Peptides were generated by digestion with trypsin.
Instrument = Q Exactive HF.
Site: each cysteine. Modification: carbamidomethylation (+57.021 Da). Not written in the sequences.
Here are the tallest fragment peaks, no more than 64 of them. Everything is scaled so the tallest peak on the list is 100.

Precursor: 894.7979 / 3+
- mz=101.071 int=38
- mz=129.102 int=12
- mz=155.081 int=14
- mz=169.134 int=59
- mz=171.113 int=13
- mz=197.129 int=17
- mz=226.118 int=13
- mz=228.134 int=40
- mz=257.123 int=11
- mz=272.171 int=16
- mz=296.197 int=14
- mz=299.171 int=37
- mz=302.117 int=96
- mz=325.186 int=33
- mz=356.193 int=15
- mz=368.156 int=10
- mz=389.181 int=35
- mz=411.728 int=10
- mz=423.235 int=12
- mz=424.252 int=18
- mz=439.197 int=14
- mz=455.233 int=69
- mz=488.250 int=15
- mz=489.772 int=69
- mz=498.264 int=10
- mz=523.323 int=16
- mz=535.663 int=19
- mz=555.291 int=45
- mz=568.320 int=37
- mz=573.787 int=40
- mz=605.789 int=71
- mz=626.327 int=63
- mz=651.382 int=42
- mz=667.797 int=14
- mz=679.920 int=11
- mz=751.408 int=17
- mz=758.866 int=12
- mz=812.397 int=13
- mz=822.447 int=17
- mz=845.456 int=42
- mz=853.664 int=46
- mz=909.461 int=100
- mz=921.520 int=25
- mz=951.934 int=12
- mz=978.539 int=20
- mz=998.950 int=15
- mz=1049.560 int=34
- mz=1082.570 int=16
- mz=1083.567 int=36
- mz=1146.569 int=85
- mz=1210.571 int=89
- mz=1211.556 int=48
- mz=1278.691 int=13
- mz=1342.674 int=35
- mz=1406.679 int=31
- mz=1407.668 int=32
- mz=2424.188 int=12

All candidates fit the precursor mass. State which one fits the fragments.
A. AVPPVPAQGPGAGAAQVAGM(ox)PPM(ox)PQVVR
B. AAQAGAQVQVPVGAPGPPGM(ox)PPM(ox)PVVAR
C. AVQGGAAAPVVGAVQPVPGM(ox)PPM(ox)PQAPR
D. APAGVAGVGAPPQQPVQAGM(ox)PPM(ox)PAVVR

Answer C: AVQGGAAAPVVGAVQPVPGM(ox)PPM(ox)PQAPR. Matched b and y ions per candidate: 1 for A, 0 for B, 17 for C and 1 for D.

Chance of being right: 99%
Marked peaks: 101.071 is imm. Q; 171.113 is b2; 228.134 is internal VGA; 257.123 is internal GGAA; 272.171 is y2; 296.197 is internal PVV; 299.171 is b3; 302.117 is internal PGM(ox); 325.186 is internal VQP; 356.193 is b4; 423.235 is y8-CH4SO 2+; 424.252 is internal VQPV; 455.233 is y8 2+; 523.323 is internal PVVGAV; 555.291 is b7; 568.320 is y5; 573.787 is y11-CH4SO 2+; 605.789 is y11 2+; 626.327 is b8; 812.397 is y7; 822.447 is b10; 909.461 is y8; 921.520 is b11; 978.539 is b12; 1049.560 is b13; 1146.569 is y11-CH4SO; 1210.571 is y11; 1406.679 is y13